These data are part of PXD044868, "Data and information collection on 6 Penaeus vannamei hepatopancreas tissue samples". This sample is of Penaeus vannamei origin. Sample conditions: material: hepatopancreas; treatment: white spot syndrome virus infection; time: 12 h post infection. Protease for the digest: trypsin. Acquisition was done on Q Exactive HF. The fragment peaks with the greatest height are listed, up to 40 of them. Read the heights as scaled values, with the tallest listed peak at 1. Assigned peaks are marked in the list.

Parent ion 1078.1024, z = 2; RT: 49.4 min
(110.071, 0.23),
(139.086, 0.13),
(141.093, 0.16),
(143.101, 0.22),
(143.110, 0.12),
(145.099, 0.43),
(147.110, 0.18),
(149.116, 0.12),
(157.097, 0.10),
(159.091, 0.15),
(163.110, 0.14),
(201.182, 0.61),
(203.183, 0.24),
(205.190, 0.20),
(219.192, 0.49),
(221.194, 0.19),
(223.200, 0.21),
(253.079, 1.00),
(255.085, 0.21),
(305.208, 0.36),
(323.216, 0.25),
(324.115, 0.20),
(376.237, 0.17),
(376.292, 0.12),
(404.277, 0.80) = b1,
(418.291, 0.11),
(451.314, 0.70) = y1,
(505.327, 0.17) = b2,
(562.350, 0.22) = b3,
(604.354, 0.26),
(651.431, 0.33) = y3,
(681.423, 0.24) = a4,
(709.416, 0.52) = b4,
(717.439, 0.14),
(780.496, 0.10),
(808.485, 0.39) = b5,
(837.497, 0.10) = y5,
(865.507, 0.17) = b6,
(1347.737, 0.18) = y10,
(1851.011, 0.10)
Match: [iTRAQ8plex]-VTGFVGPDQLADSLK[iTRAQ8plex]
Reliability: fairly high
Chemical formula: C83[13C]14H159N23[15N]2O29 | Matched intensity: 36% | Bonds covered: 9 of 14 | Protein match: Malate dehydrogenase (C7M84_009706, A0A423T5Y1) | Organism: Penaeus vannamei | Measured neutral mass: 2154.190 Da